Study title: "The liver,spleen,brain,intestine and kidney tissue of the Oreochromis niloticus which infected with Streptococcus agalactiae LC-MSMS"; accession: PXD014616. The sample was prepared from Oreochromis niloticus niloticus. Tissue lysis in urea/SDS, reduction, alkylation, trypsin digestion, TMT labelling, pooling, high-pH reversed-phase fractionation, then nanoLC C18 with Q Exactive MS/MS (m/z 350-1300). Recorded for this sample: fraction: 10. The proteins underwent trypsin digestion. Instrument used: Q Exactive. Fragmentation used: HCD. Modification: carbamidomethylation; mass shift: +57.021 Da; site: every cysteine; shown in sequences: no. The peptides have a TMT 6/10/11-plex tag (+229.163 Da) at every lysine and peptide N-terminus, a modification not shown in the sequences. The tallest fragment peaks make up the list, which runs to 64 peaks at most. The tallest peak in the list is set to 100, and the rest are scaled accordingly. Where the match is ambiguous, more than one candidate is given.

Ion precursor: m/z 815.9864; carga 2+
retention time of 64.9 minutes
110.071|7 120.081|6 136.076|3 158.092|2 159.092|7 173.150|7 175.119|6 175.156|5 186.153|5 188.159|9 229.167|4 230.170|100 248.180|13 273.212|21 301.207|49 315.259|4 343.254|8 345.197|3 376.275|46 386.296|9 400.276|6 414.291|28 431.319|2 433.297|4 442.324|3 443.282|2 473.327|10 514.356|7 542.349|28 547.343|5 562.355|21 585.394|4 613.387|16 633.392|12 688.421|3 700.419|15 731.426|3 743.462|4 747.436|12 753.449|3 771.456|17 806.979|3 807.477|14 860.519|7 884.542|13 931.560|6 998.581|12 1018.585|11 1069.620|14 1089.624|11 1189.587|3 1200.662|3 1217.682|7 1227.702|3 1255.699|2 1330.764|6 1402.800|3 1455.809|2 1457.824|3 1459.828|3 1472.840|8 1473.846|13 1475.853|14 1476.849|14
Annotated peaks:
159.09  W immonium
230.17  whole tag
273.21  a1
301.21  b1
376.28  y1
386.30  a2
414.29  b2
514.36  a3
542.35  b3
562.36  y2
585.39  a4
613.39  b4
633.39  y3
700.42  b5
743.46  a6
747.44  y4
753.45  b6-H2O
771.46  b6
806.98  p-H2O++
807.48  p-NH3++
860.52  y5
884.54  b7
931.56  y6
998.58  b8
1018.59  y7
1069.62  b9
1089.62  y8
1200.66  y9-NH3
1217.68  y9
1227.70  a10
1255.70  b10
1330.76  y10
Call: ALQASALNAWK (99%)
Modified residues: only the fixed ones
Elemental formula: C69[13C]8H125N17[15N]2O19
Monoisotopic mass: 1629.9608 Da
Precursor mass error: -1.6 ppm
Matched intensity: 73%
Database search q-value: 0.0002
Taxon: Oreochromis niloticus
Order not shown by the fragments: none